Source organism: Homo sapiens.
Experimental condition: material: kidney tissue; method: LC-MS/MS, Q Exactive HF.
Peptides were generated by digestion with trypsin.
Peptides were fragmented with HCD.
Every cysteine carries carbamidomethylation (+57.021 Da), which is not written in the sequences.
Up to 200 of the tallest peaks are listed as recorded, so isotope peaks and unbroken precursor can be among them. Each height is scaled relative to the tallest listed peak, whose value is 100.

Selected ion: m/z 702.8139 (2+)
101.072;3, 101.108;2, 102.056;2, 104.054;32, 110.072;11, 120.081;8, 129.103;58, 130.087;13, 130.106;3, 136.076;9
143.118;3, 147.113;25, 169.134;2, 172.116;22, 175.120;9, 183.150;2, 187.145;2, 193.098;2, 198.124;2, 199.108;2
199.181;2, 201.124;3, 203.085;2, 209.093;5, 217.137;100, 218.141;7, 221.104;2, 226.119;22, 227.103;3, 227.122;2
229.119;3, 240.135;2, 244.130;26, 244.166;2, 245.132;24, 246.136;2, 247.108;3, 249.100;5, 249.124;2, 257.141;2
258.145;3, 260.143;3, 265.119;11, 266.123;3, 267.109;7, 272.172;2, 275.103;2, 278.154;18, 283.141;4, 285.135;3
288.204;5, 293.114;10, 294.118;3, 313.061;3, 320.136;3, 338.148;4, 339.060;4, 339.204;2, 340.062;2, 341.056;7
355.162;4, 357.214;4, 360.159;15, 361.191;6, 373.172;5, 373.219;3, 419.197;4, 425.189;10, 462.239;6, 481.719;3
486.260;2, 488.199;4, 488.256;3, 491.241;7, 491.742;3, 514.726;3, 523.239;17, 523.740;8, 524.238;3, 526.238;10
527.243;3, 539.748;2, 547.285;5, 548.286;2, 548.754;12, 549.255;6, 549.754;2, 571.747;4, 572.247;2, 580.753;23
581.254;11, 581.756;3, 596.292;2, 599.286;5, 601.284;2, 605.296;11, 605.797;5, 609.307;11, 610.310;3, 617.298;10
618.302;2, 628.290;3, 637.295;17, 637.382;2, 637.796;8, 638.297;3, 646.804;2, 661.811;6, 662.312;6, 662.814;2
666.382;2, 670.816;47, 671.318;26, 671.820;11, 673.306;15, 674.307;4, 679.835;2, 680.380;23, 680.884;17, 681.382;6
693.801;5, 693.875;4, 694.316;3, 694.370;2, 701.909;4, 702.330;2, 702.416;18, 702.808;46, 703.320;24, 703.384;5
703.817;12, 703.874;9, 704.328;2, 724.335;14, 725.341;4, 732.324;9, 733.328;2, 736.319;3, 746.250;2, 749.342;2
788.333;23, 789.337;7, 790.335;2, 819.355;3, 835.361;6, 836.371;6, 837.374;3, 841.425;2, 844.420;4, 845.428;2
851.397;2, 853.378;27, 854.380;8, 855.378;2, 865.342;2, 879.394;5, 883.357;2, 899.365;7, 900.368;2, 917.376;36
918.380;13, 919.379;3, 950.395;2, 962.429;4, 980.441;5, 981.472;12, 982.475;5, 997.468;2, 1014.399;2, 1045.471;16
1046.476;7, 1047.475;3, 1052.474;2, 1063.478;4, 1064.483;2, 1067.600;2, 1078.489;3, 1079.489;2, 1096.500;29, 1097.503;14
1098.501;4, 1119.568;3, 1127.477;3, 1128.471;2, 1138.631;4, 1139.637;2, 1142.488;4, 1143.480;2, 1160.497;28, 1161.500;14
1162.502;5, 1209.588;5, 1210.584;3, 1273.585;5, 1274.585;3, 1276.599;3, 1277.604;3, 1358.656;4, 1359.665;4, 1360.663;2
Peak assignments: 147.113 is y1 +K; 278.154 is y2 +M; 425.189 is y3 +M(+15.99); 526.238 is y4 +T; 673.306 is y5 +F; 788.333 is y6 +D; 917.376 is y7 +E; 1045.471 is y8 +K; 523.239 is y8^2; 1160.497 is y9 +D; 580.753 is y9^2; 1273.585 is y10 +L; 637.295 is y10^2; 360.159 is b3 +MLD; 488.256 is b4 +K; 617.298 is b5 +E; 732.324 is b6 +D; 879.394 is b7 +F; 980.441 is b8 +T; 1127.477 is b9 +M(+15.99); 129.103 is y1-H2O; 130.087 is y1-NH3; 260.143 is y2-H2O; 361.191 is y3-CH4SO; 462.239 is y4-CH4SO; 609.307 is y5-CH4SO; 724.335 is y6-CH4SO; 853.378 is y7-CH4SO; 899.365 is y7-H2O; 981.472 is y8-CH4SO; 491.241 is y8-CH4SO^2; 514.726 is y8-NH3^2; 1096.500 is y9-CH4SO; 1142.488 is y9-H2O; 548.754 is y9-CH4SO^2; 571.747 is y9-H2O^2; 1209.588 is y10-CH4SO; 605.296 is y10-CH4SO^2; 628.290 is y10-H2O^2; 599.286 is b5-H2O; 962.429 is b8-H2O; 481.719 is b8-H2O^2; 1063.478 is b9-CH4SO; 217.137 is a2; 704.328 is a6; 851.397 is a7; 670.816 is parent-CH4SO^2; 201.124 is internal LD-CO; 229.119 is internal LD; 240.135 is internal KE-H2O; 244.130 is internal DK; 249.124 is internal FT; 258.145 is internal KE; 355.162 is internal DKE-H2O; 357.214 is internal LDK; 373.172 is internal DKE; 486.260 is internal LDKE; 488.199 is internal DKED; 101.108 is immonium K; 102.056 is immonium E; 104.054 is immonium M; 120.081 is immonium F; 130.106 is y1-H2O 13C; 218.141 is a2 13C; 491.742 is y8-CH4SO^2 13C; 523.740 is y8^2 13C; 524.238 is y8^2 13C2; 527.243 is y4 13C; 549.255 is y9-CH4SO^2 13C; 549.754 is y9-CH4SO^2 13C2; 572.247 is y9-H2O^2 13C; 581.254 is y9^2 13C; 581.756 is y9^2 13C2; 605.797 is y10-CH4SO^2 13C; 610.310 is y5-CH4SO 13C; 618.302 is b5 13C; 637.796 is y10^2 13C; 638.297 is y10^2 13C2; 671.318 is parent-CH4SO^2 13C; 671.820 is parent-CH4SO^2 13C2; 674.307 is y5 13C; 725.341 is y6-CH4SO 13C; 733.328 is b6 13C; 789.337 is y6 13C; 790.335 is y6 13C2; 854.380 is y7-CH4SO 13C; 855.378 is y7-CH4SO 13C2; 900.368 is y7-H2O 13C; 918.380 is y7 13C; 919.379 is y7 13C2; 982.475 is y8-CH4SO 13C; 1046.476 is y8 13C; 1047.475 is y8 13C2; 1064.483 is b9-CH4SO 13C; 1097.503 is y9-CH4SO 13C; 1098.501 is y9-CH4SO 13C2; 1128.471 is b9 13C; 1161.500 is y9 13C; 1162.502 is y9 13C2; 1210.584 is y10-CH4SO 13C; 1274.585 is y10 13C
What it could be: {"MLDKEDFTM(+15.99)MK": 0.99}
PTMs: oxidation on M9
Molecular formula: C59H97N13O20S3
Monoisotopic mass: 1403.6135 Da
Error: -0.2 ppm
Share of listed intensity explained: 66%
Cleavages seen: 10 of 10
Source protein: Glycogen [starch] synthase, muscle (GYS1, P13807)
Precursor neutral mass: 1403.613 Da